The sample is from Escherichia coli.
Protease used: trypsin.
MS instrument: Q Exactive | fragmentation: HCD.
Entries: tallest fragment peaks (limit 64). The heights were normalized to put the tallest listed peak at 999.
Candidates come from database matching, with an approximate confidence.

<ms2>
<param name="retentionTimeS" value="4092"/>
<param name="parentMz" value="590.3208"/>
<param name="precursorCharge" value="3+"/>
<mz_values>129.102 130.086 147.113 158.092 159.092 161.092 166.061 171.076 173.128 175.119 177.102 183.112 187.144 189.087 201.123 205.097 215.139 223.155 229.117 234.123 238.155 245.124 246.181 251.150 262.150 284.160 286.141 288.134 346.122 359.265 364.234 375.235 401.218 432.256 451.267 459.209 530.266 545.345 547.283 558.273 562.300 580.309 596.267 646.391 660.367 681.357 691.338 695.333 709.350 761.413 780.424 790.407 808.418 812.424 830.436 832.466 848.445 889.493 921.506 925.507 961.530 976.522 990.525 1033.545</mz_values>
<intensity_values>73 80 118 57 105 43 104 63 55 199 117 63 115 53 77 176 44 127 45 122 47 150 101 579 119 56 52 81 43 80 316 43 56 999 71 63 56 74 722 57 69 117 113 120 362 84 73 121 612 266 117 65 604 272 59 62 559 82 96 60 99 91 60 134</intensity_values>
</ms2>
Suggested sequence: LHLSEEVLSTLDGISR
Estimated confidence: very high, 99%
Competing matches: none
Modified residues: none; Calculated monoisotopic mass: 1767.9367 Da; Explained intensity: 74%; Bonds covered: 14 of 15; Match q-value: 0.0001; From protein: Pyridoxine 4-dehydrogenase (pdxI, P25906); Species: Escherichia coli; Order not fixed by the main ion series: L1-H2
Marked peaks:
| m/z | ion |
|---|---|
| 175.119 | y1 |
| 262.150 | y2 |
| 375.235 | y3 |
| 432.256 | y4 |
| 547.283 | y5 |
| 660.367 | y6 |
| 761.413 | y7 |
| 848.445 | y8 |
| 961.530 | y9 |
| 251.150 | b2 |
| 364.234 | b3 |
| 451.267 | b4 |
| 580.309 | b5 |
| 709.350 | b6 |
| 808.418 | b7 |
| 921.506 | b8 |
| 158.092 | y1-17 |
| 245.124 | y2-17 |
| 830.436 | y8-18 |
| 562.300 | b5-18 |
| 691.338 | b6-18 |
| 790.407 | b7-18 |
| 990.525 | b9-18 |
| 223.155 | a2 |
| 681.357 | a6 |
| 780.424 | a7 |
| 161.092 | int. ST-28 |
| 171.076 | int. ST-18 |
| 173.128 | int. LS-28 |
| 183.112 | int. LS-18 |
| 187.144 | int. TL-28 |
| 189.087 | int. ST |
| 201.123 | int. LS |
| 215.139 | int. TL |
| 229.117 | int. EV |
| 286.141 | int. LDG |
| 346.122 | int. SEE |
| 459.209 | int. LSEE |